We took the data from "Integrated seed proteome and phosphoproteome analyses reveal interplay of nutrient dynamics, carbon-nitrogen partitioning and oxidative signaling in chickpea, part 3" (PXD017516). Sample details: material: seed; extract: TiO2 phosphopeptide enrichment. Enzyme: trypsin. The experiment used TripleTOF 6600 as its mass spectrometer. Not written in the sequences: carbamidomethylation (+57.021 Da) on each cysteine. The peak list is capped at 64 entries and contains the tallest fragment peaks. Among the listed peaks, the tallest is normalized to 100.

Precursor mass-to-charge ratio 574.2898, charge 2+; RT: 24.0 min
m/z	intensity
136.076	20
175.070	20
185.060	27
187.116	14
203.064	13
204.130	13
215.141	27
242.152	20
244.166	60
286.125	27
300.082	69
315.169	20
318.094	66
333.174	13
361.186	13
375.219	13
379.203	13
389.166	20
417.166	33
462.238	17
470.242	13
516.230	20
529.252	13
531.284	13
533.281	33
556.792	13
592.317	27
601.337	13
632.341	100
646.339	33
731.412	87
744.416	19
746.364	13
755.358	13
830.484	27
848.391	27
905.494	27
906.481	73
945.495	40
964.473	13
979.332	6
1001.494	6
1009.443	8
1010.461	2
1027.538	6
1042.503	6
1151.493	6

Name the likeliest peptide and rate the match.
DSDVVVASMPK
Assignment confidence: 90%
Close rivals: none close

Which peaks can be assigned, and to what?
- y(2), 244.166
- y(4), 462.238
- y(5), 533.281
- y(6), 632.341
- y(7), 731.412
- y(8), 830.484
- y(9), 945.495
- b(2), 203.064
- b(3), 318.094
- b(4), 417.166
- b(5), 516.230
- b(3)-H2O, 300.082
- b(8)-H2O, 755.358
- a(2), 175.070
- a(4), 389.166

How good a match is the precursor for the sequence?
The mass error is +5.2 ppm, as the calculated m/z is 574.2868.

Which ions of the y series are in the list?
y2, y4, y5, y6, y7, y8 and y9.

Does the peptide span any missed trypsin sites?
No site was missed.

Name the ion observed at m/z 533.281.
At m/z 533.281: y(5), corresponding to the last 5 residues (ASMPK), charge 1+.